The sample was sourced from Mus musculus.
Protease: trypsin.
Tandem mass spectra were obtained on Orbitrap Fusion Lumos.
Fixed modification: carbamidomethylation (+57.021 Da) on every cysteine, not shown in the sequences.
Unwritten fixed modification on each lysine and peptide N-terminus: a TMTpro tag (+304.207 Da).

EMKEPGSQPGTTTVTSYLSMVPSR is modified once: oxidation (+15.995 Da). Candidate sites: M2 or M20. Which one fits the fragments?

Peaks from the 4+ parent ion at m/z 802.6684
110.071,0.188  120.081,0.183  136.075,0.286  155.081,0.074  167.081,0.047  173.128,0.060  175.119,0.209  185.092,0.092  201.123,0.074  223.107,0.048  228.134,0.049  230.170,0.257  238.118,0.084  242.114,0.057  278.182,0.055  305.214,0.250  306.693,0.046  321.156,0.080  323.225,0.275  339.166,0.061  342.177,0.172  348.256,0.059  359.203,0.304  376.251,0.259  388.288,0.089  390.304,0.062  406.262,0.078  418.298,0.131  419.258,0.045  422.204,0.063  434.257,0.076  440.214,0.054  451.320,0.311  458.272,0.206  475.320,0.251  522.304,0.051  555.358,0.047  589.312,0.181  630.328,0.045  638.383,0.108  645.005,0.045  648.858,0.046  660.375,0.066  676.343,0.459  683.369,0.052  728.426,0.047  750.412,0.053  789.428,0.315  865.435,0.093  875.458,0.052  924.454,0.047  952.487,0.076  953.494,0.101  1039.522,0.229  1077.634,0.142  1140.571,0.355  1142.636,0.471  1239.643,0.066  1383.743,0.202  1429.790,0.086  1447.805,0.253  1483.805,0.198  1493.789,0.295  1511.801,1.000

The modified site is M2, giving EM[+15.9949]KEPGSQPGTTTVTSYLSMVPSR. Modification at M2 explains y6 at 676.343, b4 at 1142.636 and b8 at 1511.801; modification at M20 does not.

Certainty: firm, 99%
Fragment ions: 1511.801 = b8, 1142.636 = b4, 676.343 = y6, 1140.571 = y10, 789.428 = y7, 359.203 = y3, 1493.789 = b8-H2O, 136.075 = imm. Y, 1447.805 = b8-CH4SO, 305.214 = cleaved tag, 1039.522 = y9, 175.119 = y1, 458.272 = y4, 1383.743 = b7, 1483.805 = a8, 589.312 = y5, 342.177 = y3-NH3, 185.092 = int PS, 406.262 = a1, 434.257 = b1, 952.487 = y8, 155.081 = int PG, 201.123 = int TV, 1239.643 = y11, 173.128 = int TV-CO, 242.114 = int PGS, 875.458 = b11-NH3++, 683.369 = b7-H2O++, 167.081 = int PS-H2O, 648.858 = b6++